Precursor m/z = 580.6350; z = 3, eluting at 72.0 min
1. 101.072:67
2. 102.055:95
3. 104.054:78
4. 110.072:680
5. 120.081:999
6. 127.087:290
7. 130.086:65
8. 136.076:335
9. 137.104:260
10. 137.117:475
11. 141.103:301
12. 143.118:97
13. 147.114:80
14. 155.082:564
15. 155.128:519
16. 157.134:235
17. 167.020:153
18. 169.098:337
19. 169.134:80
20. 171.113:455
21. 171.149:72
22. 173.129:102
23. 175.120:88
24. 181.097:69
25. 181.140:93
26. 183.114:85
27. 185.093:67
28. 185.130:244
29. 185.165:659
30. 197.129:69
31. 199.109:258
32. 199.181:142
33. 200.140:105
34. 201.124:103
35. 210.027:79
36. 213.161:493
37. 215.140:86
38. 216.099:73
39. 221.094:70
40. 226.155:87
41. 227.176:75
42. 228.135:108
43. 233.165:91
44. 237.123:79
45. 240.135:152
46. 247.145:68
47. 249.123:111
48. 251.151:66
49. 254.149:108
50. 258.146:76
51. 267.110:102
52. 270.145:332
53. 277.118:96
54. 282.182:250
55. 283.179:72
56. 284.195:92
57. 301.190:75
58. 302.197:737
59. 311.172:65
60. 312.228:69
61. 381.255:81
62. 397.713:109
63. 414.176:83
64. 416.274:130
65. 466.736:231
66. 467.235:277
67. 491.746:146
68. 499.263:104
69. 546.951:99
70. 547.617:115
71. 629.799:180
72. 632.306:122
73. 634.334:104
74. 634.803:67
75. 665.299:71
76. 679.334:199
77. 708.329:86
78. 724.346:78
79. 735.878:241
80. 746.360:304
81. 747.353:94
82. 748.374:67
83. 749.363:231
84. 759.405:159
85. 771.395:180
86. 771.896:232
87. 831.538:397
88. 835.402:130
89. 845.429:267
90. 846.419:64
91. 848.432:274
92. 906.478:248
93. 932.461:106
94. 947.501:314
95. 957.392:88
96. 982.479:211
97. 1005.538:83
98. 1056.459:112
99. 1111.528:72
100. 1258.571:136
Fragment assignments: imm(E) (102.055); imm(H) (110.072); imm(F) (120.081); y1-H2O (137.117); y1 (155.128); a2 (171.113); b2-H2O (181.097); b2 (199.109); b3 (270.145); int PAL (282.182); int ALV (284.195); y2 (302.197); int FEH (414.176); y8++ (491.746); y14+++ (546.951); y10++ (629.799); y5 (632.306); y11++ (679.334); y12++ (735.878); y6 (746.360); y13++ (771.395); y13++ isotope (771.896); y7 (845.429); y8 (982.479); y9 (1111.528); y10 (1258.571)
Sequence: TPALVFEHVNNTDFK(+8.01)
Chance of being right: 99%
Mods: a heavy SILAC label on K15
Molecular formula: C73[13C]6H118N18[15N]2O24
Monoisotopic mass: 1738.8770 Da
Precursor error: +3.6 ppm
Explained intensity: 41%
Backbone bonds with an ion: 12 of 14
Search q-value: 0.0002
Precursor neutral mass: 1738.883 Da
Residues the ladder does not order: N11-D13

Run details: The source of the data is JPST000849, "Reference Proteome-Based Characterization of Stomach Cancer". Species of origin: Homo sapiens. Digestion protease: trypsin. Instrument: Q Exactive, HCD.